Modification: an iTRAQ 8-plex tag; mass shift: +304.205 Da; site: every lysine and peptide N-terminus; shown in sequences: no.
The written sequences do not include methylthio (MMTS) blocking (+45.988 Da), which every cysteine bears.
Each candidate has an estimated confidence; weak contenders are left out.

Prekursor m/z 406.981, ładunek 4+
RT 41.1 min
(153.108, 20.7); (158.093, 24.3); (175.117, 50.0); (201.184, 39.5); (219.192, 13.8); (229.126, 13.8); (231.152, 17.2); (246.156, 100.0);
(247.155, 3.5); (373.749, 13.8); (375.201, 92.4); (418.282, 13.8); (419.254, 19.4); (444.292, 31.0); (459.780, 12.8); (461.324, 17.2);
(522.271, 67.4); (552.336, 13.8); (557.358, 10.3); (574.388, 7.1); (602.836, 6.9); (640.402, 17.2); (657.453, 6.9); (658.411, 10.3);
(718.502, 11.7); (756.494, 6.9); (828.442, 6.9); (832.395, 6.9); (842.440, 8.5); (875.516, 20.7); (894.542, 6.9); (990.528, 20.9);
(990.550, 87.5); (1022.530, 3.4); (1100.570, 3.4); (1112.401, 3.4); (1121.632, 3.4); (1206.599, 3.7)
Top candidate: RLTAEDLFEAR
Match probability: 99%
Modifications: only the fixed ones
Elemental formula: C64[13C]7H117N20[15N]O22
Calculated mass: 1623.8887 Da
Bond coverage: 8 of 10
Protein match: Plectin (PLEC, Q15149)
Measured neutral mass: 1623.895 Da
Residues whose order the peaks leave open: R1-L2, T3-A4
Fragment assignments:
* 175.117 = y1
* 246.156 = y2
* 375.201 = y3
* 522.271 = y4
* 574.388 = b2
* 373.749 = b4^2
* 875.516 = b5
* 990.550 = b6
* 158.093 = y1-NH3
* 229.126 = y2-NH3
* 658.411 = b3-NH3

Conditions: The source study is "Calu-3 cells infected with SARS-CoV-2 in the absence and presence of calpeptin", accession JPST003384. Material from Homo sapiens was analysed. Sample details: strain: Calu-3; material: cells. Enzyme used for proteolysis: trypsin. Note that the instrument was TripleTOF 5600.